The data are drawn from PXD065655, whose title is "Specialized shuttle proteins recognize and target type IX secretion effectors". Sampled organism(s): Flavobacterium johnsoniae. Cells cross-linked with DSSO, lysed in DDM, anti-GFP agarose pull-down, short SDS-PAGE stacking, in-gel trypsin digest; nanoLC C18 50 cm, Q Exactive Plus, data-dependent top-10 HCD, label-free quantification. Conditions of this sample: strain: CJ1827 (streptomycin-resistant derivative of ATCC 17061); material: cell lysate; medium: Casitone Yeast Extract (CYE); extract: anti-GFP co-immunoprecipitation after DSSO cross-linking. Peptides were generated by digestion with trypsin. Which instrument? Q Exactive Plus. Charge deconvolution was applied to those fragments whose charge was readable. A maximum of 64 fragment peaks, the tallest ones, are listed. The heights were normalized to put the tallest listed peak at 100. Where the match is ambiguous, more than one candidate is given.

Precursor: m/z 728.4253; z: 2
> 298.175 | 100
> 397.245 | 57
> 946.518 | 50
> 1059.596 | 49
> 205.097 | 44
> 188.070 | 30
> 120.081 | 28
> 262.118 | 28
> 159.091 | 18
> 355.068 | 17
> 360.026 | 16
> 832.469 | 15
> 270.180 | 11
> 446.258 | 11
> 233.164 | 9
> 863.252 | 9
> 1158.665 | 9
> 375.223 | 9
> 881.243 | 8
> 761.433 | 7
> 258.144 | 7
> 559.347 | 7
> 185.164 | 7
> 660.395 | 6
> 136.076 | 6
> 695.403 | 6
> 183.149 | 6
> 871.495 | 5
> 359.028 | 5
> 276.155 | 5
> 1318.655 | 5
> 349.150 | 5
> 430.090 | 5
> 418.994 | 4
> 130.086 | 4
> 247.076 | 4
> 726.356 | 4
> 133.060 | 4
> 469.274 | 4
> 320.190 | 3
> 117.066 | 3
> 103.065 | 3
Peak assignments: y2 +EK 276.155, y3 +V 375.223, y4 +A 446.258, y5 +L 559.347, y6 +T 660.395, y7 +T 761.433, y8 +A 832.469, y9 +N 946.518, y10 +I 1059.596, y11 +V 1158.665, b3 +(+27.99)-GVI 298.175, b4 +V 397.245, b7 +INA 695.403, y1-17 130.086, y2-18 258.144, a3 270.180
Peptide call: (+27.99)-GVIVINATTLAVEK
Estimated confidence: fairly high
Competing matches: none close
Formula: C65H114N16O21
Precursor error: +1.1 ppm
Bond coverage: 10 of 13
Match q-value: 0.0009
Organism: Flavobacterium johnsoniae
Observed mass: 1454.836 Da